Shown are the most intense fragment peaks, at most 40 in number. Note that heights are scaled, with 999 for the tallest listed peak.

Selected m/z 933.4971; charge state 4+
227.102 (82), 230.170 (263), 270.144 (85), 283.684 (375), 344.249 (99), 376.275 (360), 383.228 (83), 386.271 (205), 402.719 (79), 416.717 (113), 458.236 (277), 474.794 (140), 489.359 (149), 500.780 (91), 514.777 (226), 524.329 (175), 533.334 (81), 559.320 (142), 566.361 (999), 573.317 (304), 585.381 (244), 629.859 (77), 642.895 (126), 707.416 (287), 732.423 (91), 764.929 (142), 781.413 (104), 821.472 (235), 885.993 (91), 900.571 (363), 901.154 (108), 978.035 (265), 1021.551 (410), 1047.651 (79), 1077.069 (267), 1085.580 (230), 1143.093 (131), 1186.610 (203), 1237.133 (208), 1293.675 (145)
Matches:
1. [+229.1629]-RPT[+79.9663]PATLVLTSDQSSPEIDEDRIPNSLLK[+229.1629] (confidence 0.99)
Molecular formula: C153[13C]8H271N40[15N]2O56P
Calculated mass: 3729.9596 Da
Species: Mus musculus
Neutral mass: 3729.959 Da
Residues the ladder does not order: P2-A5, T6-V8, S15-P16, R22-I23, P24-L27
Marked peaks:
227.102 82 PE internal
230.170 263 cleaved tag
270.144 85 PAT internal
283.684 375 b3-H3PO4(2+)
344.249 99 ?
376.275 360 y1
383.228 83 PATL internal
386.271 205 b1
402.719 79 ?
416.717 113 b5(2+)
458.236 277 b6-H2O(2+)
474.794 140 b7-H3PO4(2+)
489.359 149 y2
500.780 91 ?
514.777 226 b7-H2O(2+)
524.329 175 b8-H3PO4(2+)
533.334 81 ?
559.320 142 ?
566.361 999 b3-H3PO4
573.317 304 b8(2+)
585.381 244 y8(2+)
629.859 77 b9(2+)
642.895 126 y9(2+)
707.416 287 y10(2+)
732.423 91 b12-H3PO4(2+)
764.929 142 y11(2+)
781.413 104 b12(2+)
821.472 235 y12(2+)
885.993 91 y13(2+)
900.571 363 y6
901.154 108 ?
978.035 265 y15(2+)
1021.551 410 y16(2+)
1047.651 79 b8-H3PO4
1077.069 267 y17-NH3(2+)
1085.580 230 y17(2+)
1143.093 131 y18(2+)
1186.610 203 y19(2+)
1237.133 208 y20(2+)
1293.675 145 y21(2+)

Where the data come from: Sample source (organism): Mus musculus. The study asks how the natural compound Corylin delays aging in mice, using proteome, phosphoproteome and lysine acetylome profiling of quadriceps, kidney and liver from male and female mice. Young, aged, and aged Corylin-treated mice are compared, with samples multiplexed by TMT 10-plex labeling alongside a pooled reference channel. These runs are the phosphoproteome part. Conditions of this sample: strain: C57BL/6J; material: quadriceps muscle; extract: TiO2 phosphopeptide enrichment (acetyl-lysine flow-through); sex: female; mixed groups: young, aged, aged + Corylin, pooled reference. Digestion protease: trypsin. Measured on Orbitrap Fusion Lumos.